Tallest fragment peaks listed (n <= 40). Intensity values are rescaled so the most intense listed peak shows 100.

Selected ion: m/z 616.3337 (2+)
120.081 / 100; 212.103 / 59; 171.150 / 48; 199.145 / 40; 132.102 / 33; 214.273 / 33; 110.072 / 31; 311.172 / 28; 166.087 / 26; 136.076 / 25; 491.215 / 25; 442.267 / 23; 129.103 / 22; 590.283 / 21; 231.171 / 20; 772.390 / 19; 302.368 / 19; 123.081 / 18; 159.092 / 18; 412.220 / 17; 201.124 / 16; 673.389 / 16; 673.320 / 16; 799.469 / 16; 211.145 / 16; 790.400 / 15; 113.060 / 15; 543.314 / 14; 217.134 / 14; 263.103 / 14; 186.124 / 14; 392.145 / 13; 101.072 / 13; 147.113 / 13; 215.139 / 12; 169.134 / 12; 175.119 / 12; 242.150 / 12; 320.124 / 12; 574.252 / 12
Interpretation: VVFDEVTPNVL
P(correct): 99%
Modified residues: none
Formula: C57H90N12O18
Calculated mass: 1230.6496 Da
Precursor error: +2.6 ppm
Share of listed intensity explained: 46%
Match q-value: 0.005
Source protein: Type 4 adapter protein IcmS (icmS, Q5ZYD0)
Measured neutral mass: 1230.653 Da
Peptide ends: one end was not made by the enzyme
Identified fragments: 120.081 is imm. F; 171.150 is a2; 199.145 is b2; 132.102 is y1; 311.172 is internal PNV; 491.215 is internal VFDE; 442.267 is y4; 590.283 is b5; 231.171 is y2; 772.390 is b7-H2O; 412.220 is internal VTPN; 790.400 is b7; 543.314 is y5; 392.145 is internal FDE

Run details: Sample species: Legionella pneumophila. Digest: trypsin. Instrument = Q Exactive; fragmentation = HCD.